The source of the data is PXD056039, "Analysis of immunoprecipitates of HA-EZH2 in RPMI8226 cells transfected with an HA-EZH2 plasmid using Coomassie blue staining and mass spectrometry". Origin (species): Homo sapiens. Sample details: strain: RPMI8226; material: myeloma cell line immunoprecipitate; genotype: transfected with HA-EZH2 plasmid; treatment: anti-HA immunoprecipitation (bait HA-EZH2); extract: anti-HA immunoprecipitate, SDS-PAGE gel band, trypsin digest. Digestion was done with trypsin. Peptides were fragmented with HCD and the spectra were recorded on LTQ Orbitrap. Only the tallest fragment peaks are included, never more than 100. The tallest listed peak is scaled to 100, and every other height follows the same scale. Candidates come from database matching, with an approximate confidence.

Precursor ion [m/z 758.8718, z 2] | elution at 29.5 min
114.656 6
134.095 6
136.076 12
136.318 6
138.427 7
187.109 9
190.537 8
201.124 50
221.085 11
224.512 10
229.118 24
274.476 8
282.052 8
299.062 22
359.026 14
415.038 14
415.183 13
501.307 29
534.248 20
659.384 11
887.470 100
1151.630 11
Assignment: DIADSQPMSAPVASK - 90%
Elemental formula: C63H105N17O24S | Calculated mass: 1515.7239 Da | Precursor mass error: +3.4 ppm | Backbone bonds with an ion: 5 of 14 | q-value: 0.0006 | Species: Homo sapiens | Observed mass: 1515.729 Da
Peak assignments: 201.124 (a2); 229.118 (b2); 415.183 (b4); 501.307 (y5); 659.384 (y7); 887.470 (y9)